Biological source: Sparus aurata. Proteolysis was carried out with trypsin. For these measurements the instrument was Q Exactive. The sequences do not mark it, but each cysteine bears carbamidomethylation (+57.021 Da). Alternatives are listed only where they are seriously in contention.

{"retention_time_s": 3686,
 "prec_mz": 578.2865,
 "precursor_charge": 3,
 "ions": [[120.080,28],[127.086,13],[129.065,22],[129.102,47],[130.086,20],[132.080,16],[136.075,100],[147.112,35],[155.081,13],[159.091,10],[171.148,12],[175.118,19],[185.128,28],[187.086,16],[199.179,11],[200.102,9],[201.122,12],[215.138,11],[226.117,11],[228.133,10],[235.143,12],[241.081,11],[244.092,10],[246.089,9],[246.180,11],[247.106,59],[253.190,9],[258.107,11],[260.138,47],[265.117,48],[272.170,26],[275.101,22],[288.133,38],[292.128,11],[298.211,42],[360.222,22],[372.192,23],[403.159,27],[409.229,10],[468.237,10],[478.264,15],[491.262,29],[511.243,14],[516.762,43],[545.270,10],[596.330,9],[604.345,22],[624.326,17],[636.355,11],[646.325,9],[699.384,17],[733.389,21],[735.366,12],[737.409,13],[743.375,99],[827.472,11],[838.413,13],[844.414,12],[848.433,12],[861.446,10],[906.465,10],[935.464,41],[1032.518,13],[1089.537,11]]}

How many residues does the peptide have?
Its length is 15 residues.

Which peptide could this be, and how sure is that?
1. TWLNEGPPSDVQHPR - 99%

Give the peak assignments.
159.09: immonium W, 175.12: y1, 260.14: a2, 272.17: y2, 288.13: b2, 409.23: y3, 468.24: y8++, 516.76: y9++, 545.27: y10++, 636.36: y5, 838.41: y7, 935.46: y8, 1032.52: y9, 1089.54: y10

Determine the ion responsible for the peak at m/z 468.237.
The signal at m/z 468.237 is annotated y8++: the last 8 residues (PSDVQHPR), charge 2+.

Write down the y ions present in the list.
y1, y2, y3, y5, y7, y8, y9 and y10.

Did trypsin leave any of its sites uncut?
Zero.